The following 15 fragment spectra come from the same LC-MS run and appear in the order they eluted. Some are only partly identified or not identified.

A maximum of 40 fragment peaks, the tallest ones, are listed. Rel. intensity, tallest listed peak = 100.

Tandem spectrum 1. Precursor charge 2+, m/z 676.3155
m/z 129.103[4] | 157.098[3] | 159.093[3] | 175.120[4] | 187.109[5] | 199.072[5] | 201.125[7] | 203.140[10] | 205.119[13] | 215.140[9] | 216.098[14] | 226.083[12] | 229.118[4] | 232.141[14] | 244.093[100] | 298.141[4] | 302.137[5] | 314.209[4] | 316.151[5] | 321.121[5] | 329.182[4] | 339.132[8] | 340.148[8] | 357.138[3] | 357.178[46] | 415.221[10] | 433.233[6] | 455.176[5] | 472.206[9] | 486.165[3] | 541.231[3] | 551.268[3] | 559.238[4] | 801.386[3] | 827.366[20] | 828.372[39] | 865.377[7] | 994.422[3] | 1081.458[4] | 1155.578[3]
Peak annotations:
y1+ +R	175.120
y4+ +QTM[Oxidation]	551.268
y7+ +GEQ	865.377
y8+ +E	994.422
y9+ +S	1081.458
y9++	541.231
b2+ +VG	157.098
y7-CH4SO+	801.386
a2+	129.103
Putative peptide: VGLSEGEQQTM[Oxidation]R picked at isotope +1
Est. probability: 0.65
Close rivals: none found

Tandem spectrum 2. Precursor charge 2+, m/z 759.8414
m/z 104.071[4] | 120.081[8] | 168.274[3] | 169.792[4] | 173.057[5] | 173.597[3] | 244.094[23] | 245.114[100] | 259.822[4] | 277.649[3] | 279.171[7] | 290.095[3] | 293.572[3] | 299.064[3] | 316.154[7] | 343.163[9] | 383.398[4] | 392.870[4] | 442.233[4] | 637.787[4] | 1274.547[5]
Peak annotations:
y2+ +PE	245.114
y3+ +A	316.154
b2+ +DG	173.057
b3+ +A	244.094
b4+ +V	343.163
b5+ +V	442.233
b13++	637.787
Putative peptide: DGAVVDKM[Oxidation]EGANAPE
Est. probability: 0.90
Close rivals: none found

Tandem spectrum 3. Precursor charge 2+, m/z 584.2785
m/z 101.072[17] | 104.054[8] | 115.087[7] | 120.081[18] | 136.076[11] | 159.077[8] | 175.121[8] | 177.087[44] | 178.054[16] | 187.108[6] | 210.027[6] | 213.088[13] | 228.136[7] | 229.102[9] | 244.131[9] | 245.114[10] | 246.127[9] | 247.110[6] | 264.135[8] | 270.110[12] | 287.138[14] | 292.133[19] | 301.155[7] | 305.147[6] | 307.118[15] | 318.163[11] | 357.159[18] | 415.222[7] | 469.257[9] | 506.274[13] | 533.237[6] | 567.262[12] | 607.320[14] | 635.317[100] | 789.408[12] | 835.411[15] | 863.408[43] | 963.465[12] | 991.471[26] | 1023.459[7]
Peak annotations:
y2+ +TG	177.087
y3+ +Q	305.147
y5+ +PM	533.237
b4+	506.274
b5+ +E	635.317
b5++	318.163
b7+ +PM	863.408
b8+ +Q	991.471
y2-H2O+	159.077
y3-H2O+	287.138
a5+	607.320
a7+	835.411
internal SV	187.108
internal PM	229.102
internal PMQ	357.159
immonium Q	101.072
immonium M	104.054
immonium Y	136.076
Putative peptide: RSVYEPMQTG
Est. probability: 0.70
Close rivals: none found

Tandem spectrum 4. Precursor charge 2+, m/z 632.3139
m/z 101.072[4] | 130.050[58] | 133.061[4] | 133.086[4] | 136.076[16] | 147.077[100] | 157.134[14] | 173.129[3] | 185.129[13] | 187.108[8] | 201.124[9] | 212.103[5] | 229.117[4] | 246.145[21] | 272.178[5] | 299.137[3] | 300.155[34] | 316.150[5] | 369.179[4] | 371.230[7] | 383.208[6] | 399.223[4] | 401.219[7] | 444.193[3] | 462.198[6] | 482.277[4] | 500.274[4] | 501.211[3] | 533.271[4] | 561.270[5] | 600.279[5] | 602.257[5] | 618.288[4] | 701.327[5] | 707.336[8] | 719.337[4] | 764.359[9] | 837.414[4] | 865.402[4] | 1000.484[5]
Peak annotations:
y1+ +Q	147.077
y2+ +V	246.145
y7+	707.336
y8+ +G	764.359
y9+ +T	865.402
b2+ +AL	185.129
b3+ +D	300.155
b4+ +V	399.223
b5+ +T	500.274
y1-NH3+	130.050
y2-NH3+	229.117
b10-H2O+	837.414
b11-H2O+	1000.484
a2+	157.134
a4+	371.230
internal VT-CO	173.129
internal VT	201.124
internal GPG	212.103
internal PGGS	299.137
internal DVT	316.150
internal PGGSY	462.198
internal PGGSYV	561.270
immonium Q	101.072
immonium Y	136.076
Putative peptide: ALDVTGPGGSYVQ
Est. probability: 0.99
Close rivals: none found

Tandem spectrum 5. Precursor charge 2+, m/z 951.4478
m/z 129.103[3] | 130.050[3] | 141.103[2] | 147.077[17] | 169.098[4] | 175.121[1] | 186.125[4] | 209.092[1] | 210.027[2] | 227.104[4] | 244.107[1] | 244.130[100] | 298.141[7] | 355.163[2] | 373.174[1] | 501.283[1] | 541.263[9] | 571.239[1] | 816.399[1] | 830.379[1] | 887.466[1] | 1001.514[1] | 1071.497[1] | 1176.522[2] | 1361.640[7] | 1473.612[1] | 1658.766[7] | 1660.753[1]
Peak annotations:
y1+ +Q	147.077
y2+ +P	244.130
y3+ +E	373.174
y5+ +PA	541.263
b2+ +GK	186.125
b5+ +PAF	501.283
b9+	887.466
b10+ +N	1001.514
b14+	1361.640
b17+ +PAE	1658.766
y1-NH3+	130.050
y2-NH3+	227.104
y3-H2O+	355.163
b2-NH3+	169.098
internal EPA	298.141
Putative peptide: GKPAFSGELNSSGEPAEPQ
Est. probability: 0.90
Close rivals: none found

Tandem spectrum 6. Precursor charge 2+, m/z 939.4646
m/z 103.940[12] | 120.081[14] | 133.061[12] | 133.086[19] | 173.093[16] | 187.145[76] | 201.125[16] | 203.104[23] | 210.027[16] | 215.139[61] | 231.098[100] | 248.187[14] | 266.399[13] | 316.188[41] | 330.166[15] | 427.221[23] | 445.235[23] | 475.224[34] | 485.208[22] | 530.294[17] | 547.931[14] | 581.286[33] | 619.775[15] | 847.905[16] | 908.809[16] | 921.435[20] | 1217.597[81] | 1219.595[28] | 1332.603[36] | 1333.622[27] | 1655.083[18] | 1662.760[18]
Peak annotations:
y12+	1217.597
y13+ +D	1332.603
b2+ +TI	215.139
b3+ +T	316.188
b4+ +E	445.235
b4-H2O+	427.221
a2+	187.145
internal TEV	330.166
Putative peptide: TITEVDPSLDDSTGGQLK picked at isotope +2
Est. probability: 0.85
Close rivals: none found

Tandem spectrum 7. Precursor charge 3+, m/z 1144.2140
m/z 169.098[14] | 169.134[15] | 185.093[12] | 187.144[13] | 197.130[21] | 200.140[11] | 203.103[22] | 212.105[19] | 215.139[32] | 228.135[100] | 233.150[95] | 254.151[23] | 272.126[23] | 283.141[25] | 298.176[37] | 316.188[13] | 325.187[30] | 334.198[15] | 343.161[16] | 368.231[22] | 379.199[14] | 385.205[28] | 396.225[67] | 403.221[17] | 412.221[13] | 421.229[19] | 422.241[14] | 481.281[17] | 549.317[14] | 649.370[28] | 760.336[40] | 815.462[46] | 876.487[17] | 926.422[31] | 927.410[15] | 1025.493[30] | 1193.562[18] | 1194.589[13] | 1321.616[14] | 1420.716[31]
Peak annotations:
y2+ +TL	233.150
y3+ +T	334.198
y4+ +S	421.229
b2+ +IN	228.135
b3+ +P	325.187
b4+ +A	396.225
b7+ +PGV	649.370
b9+ +NL	876.487
b14+	1420.716
y2-H2O+	215.139
y3-H2O+	316.188
y4-H2O+	403.221
b4-NH3+	379.199
a2+	200.140
a4+	368.231
internal PA	169.098
internal VP-CO	169.134
internal TT-H2O	185.093
internal VP	197.130
internal TT	203.103
internal NP	212.105
internal PGV	254.151
internal NPA	283.141
internal PVT	298.176
internal PVTN	412.221
internal PAPGV	422.241
internal PGVNL	481.281
Putative peptide: INPAPGVNLSENDVPVTNSGSYDNQENLASTTL
Est. probability: 0.90
Close rivals: none found

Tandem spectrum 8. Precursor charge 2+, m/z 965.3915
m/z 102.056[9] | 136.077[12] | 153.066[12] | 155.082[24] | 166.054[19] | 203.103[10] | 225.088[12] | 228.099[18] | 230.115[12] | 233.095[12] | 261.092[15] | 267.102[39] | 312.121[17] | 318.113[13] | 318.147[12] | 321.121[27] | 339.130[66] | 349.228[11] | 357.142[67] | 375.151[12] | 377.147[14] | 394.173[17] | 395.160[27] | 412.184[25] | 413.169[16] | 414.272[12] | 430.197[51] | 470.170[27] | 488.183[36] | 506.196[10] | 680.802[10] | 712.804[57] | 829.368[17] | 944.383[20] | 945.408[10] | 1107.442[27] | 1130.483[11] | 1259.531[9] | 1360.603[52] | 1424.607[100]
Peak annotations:
y1+ +M[Oxidation]	166.054
y2+ +T	267.102
y6+	829.368
y7+ +D	944.383
y8+ +Y	1107.442
y11+ +PGY	1424.607
y11++	712.804
b4+	375.151
b5+ +M	506.196
y2-CH4SO+	203.103
y11-CH4SO+	1360.603
y11-CH4SO++	680.802
b4-H2O+	357.142
b5-H2O+	488.183
a1+	102.056
internal PG	155.082
internal TM	233.095
internal PGY	318.147
immonium Y	136.077
Putative peptide: EGSTMPGYYDGRYWTM[Oxidation]
Est. probability: 0.90
Close rivals: none found

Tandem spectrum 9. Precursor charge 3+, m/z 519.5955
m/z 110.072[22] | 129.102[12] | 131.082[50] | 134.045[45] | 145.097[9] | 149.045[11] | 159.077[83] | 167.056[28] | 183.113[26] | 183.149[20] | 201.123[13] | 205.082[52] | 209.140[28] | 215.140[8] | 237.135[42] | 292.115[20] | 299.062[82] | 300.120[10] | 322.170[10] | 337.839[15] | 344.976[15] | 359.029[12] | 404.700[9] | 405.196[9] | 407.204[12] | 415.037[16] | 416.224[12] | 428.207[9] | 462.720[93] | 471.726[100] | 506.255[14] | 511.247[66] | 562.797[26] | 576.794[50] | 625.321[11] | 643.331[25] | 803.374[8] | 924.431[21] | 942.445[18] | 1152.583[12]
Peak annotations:
y1+ +D	134.045
y2+ +A	205.082
y3+ +S	292.115
y4+ +I	405.196
b2+ +HV	237.135
b6+	643.331
b6++	322.170
b8++ +PD	428.207
b9+ +S	942.445
b9++	471.726
b11+ +PI	1152.583
b11++	576.794
b6-H2O+	625.321
b9-H2O+	924.431
b9-H2O++	462.720
b10-H2O++	511.247
a2+	209.140
internal SA-CO	131.082
internal SA	159.077
internal IS-H2O	183.113
internal IS	201.123
internal PDS	300.120
internal PHAT	407.204
immonium H	110.072
Putative peptide: HVPHATPDSPIISAD
Est. probability: 0.99
Close rivals: none found

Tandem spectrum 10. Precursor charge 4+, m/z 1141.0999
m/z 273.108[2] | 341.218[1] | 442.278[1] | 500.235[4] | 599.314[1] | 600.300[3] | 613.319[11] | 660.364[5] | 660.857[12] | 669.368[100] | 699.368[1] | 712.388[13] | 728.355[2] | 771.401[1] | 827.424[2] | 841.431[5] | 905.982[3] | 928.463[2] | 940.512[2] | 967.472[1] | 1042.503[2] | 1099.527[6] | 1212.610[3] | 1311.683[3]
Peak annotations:
y11++	669.368
y20+++	771.401
b21+++	827.424
y11-NH3++	660.857
Putative peptide: QLYHVEIRQPNSLPAQLYPTMETAVVWGMRVALALLC[Carbamidomethyl]YK picked at isotope +2
Est. probability: 0.35
Close rivals: QLYHVEIRQPN[Deamidated]SLPAQLYPTMETAVVWGMRVALALLC[Carbamidomethyl]YK picked at isotope +1 - 0.15

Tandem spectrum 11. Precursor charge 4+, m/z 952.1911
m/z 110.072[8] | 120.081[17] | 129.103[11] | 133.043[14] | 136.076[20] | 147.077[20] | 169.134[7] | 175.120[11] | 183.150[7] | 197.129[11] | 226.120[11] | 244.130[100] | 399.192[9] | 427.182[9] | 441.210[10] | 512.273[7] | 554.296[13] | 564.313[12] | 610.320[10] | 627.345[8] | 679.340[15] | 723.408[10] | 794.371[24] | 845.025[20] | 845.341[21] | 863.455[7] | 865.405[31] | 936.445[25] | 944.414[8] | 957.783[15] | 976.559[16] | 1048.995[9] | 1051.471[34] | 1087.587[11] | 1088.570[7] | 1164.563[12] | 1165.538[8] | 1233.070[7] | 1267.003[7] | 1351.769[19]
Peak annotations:
y1+ +R	175.120
y4+ +ELF	564.313
y5+ +D	679.340
y6+ +D	794.371
y7+ +A	865.405
y8+ +A	936.445
y9+ +D	1051.471
y10+ +L	1164.563
y22++	1267.003
b4+	399.192
b5+ +I	512.273
b8+ +HTL	863.455
b9+ +L	976.559
b19++	1048.995
b23-NH3++	1233.070
internal PV-CO	169.134
internal PV	197.129
internal PQ	226.120
immonium H	110.072
immonium F	120.081
immonium C(cam)	133.043
Putative peptide: SDPVIHTLLPLSPQGEVC[Carbamidomethyl]DINGTC[Carbamidomethyl]LDAADDELFR, carrying a calcium ion in place of two protons (+37.947 Da) at an undetermined site
Est. probability: 0.40
Close rivals: none found

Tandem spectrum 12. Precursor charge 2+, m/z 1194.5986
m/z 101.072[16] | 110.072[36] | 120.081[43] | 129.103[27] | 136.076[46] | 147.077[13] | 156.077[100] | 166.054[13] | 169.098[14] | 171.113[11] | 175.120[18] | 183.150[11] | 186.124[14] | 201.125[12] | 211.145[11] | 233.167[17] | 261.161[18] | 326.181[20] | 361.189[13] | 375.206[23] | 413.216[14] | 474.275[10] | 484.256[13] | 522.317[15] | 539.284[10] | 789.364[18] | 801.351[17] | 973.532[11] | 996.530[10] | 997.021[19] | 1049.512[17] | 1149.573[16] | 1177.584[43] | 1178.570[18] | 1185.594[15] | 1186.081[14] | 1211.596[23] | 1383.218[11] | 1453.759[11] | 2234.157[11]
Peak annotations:
y1+ +H	156.077
y3+ +GI	326.181
y4+ +S	413.216
y5+ +A	484.256
y8+ +GME	801.351
y12+	1211.596
b6+	789.364
b8+ +LF	1049.512
b9+ +Q	1177.584
prec-H2O++	1185.594
prec-NH3++	1186.081
internal IG	171.113
internal SL	201.125
internal LF	261.161
immonium Q	101.072
immonium H	110.072
immonium F	120.081
Putative peptide: FRC[Carbamidomethyl]PEVLFQPSLIGMEASGIH
Est. probability: 0.90
Close rivals: none found

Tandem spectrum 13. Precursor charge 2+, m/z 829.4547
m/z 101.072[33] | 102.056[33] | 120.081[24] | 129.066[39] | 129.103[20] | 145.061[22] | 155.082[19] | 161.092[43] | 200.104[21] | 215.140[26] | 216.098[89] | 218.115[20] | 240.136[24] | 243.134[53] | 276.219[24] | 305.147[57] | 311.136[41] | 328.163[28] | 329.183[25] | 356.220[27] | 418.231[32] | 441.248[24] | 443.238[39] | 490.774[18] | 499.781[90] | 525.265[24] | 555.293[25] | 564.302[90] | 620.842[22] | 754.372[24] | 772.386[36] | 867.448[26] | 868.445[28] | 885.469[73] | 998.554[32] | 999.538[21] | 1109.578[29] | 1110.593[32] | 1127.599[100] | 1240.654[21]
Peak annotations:
y2+ +AA	161.092
y3+ +G	218.115
y4+ +S	305.147
y5+ +I	418.231
b2+ +QA	200.104
b3+ +Q	328.163
b4+ +I	441.248
b7+ +TTE	772.386
b8+ +L	885.469
b9+ +I	998.554
b10+ +E	1127.599
b3-NH3+	311.136
b5-NH3+	525.265
b7-H2O+	754.372
b8-NH3+	868.445
b10-H2O+	1109.578
a1+	101.072
internal GA	129.066
internal SG	145.061
internal IT	215.140
internal SGA	216.098
internal EL	243.134
internal ISGA	329.183
internal ELI	356.220
immonium E	102.056
Putative peptide: QAQITTELIEIISGAA
Est. probability: 0.99
Close rivals: none found

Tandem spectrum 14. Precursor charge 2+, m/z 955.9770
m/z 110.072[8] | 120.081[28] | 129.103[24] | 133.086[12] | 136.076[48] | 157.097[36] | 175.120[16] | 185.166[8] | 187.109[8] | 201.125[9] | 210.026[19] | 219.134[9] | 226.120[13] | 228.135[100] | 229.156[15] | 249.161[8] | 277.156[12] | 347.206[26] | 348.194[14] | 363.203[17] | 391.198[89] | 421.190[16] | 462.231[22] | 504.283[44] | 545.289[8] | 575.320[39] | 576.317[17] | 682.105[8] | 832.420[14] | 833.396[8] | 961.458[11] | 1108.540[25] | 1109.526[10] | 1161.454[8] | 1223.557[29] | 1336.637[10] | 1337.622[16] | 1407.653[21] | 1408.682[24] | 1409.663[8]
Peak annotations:
y1+ +R	175.120
y3+ +TA	347.206
y4+ +D	462.231
y7+ +QEI	832.420
y8+ +E	961.458
y9+ +F	1108.540
y10+ +D	1223.557
b1+ +[Carbamyl]-L	157.097
b2+ +A	228.135
b3+ +Y	391.198
b4+ +I	504.283
b5+ +A	575.320
b11+	1336.637
a1+	129.103
a3+	363.203
internal YI-CO	249.161
internal YI	277.156
internal AYI	348.194
immonium F	120.081
immonium Y	136.076
Putative peptide: [Carbamyl]-LAYIALDFEQEIDTAR
Est. probability: 0.90
Close rivals: none found

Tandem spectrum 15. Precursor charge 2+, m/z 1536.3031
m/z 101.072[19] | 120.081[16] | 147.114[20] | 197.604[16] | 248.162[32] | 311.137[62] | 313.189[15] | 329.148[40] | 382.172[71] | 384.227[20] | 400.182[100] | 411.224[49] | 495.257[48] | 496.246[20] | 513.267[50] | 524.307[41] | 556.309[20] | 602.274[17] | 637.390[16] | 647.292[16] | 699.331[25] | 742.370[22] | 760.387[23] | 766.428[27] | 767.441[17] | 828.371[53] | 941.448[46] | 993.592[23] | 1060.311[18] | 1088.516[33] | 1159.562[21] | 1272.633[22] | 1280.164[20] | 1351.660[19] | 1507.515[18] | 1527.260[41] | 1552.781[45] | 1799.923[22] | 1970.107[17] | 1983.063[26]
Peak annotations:
y1+ +K	147.114
y2+ +T	248.162
y3+ +Y	411.224
y4+ +L	524.307
y5+ +L	637.390
y6+ +E	766.428
y8+ +KV	993.592
y13+	1552.781
y17+	1983.063
b3+ +EAQ	329.148
b4+ +A	400.182
b5+ +I	513.267
b7+ +AD	699.331
b8+ +E	828.371
b9+ +L	941.448
b10+ +F	1088.516
b11+ +A	1159.562
b12+ +L	1272.633
b3-H2O+	311.137
b4-H2O+	382.172
b5-H2O+	495.257
b5-NH3+	496.246
prec-NH3++	1527.260
internal QAI	313.189
immonium Q	101.072
immonium F	120.081
Putative peptide: EAQAIADELFALFVSEEVDKVELLYTK picked at isotope +1
Est. probability: 0.99
Close rivals: none found

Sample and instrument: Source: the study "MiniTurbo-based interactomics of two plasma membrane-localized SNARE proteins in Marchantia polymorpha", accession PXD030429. The sample was prepared from Marchantia polymorpha. Digestion was done with trypsin. Spectra from Q Exactive, fragmentation method HCD.